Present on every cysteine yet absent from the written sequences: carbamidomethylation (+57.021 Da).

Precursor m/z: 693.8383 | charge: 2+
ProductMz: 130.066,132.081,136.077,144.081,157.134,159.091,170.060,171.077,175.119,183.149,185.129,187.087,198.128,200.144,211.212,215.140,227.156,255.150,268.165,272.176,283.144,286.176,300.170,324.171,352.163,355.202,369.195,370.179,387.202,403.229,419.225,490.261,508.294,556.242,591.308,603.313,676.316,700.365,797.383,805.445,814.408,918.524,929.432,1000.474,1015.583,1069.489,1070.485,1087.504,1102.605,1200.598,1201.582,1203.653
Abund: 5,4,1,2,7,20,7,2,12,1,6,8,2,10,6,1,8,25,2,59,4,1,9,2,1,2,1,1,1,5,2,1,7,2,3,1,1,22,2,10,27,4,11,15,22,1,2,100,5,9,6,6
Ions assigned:
mz,ion
175.119,y1
403.229,y3
603.313,y5
700.365,y6
814.408,y7
929.432,y8
1000.474,y9
1087.504,y10
1200.598,y11
300.170,b2
387.202,b3
797.383,y7-NH3
1069.489,y10-H2O
1070.485,y10-NH3
369.195,b3-H2O
272.176,a2
159.091,imm W
Candidate sequences:
* WISADNPAELDR [99%]
Monoisotopic mass: 1385.6575 Da; Mass error: +3.2 ppm; Matched intensity: 62%; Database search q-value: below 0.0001; Residues the ladder does not order: A8-E9, L10-D11

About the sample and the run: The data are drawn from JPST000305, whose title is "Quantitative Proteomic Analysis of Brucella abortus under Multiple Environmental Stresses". The sample was sourced from Brucella abortus. Experimental condition: strain: 104-M; material: cells. The protein sample was treated with trypsin for digestion. Spectra were acquired on Q Exactive.